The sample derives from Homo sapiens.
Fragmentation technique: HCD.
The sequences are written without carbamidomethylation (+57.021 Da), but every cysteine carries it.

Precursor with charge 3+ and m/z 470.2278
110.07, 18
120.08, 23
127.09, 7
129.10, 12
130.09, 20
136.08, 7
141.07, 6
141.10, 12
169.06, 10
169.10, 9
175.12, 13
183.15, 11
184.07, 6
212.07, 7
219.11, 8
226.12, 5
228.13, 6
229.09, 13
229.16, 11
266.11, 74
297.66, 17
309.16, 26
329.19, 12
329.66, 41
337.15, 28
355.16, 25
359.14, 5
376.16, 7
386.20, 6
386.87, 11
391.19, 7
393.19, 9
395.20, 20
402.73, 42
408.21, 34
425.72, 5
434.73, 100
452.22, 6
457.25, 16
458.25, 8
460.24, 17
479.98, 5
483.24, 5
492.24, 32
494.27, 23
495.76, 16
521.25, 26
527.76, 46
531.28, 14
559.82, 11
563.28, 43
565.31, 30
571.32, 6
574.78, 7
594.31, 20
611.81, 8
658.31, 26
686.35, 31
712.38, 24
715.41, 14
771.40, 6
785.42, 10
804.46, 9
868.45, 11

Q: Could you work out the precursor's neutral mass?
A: That works out to 1407.662 Da: (m/z − 1.00728) × 3.

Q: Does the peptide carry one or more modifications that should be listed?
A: Yep: oxidation on M12.

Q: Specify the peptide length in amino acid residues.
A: Residue count: 13.

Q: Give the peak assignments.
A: {"110.07": "imm. H", "141.10": "internal PA-CO", "169.06": "b2-H2O", "169.10": "internal PA", "175.12": "y1", "226.12": "internal GPA", "266.11": "b3-H2O", "297.66": "y5-CH4SO++", "329.19": "y3-CH4SO", "329.66": "y5++", "337.15": "b4-H2O", "355.16": "b4", "376.16": "y3-NH3", "386.20": "y6++", "393.19": "y3", "402.73": "y7-CH4SO++", "408.21": "y11+++", "434.73": "y7++", "457.25": "y4-CH4SO", "460.24": "y8-CH4SO++", "483.24": "y8-H2O++", "492.24": "y8++", "495.76": "y9-CH4SO++", "521.25": "y4", "527.76": "y9++", "531.28": "y10-CH4SO++", "563.28": "y10++", "594.31": "y5-CH4SO", "611.81": "y11++", "658.31": "y5", "771.40": "y6", "868.45": "y7"}

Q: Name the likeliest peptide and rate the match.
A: EGPAADPLHQAM[Oxidation]R
Estimated probability: 0.99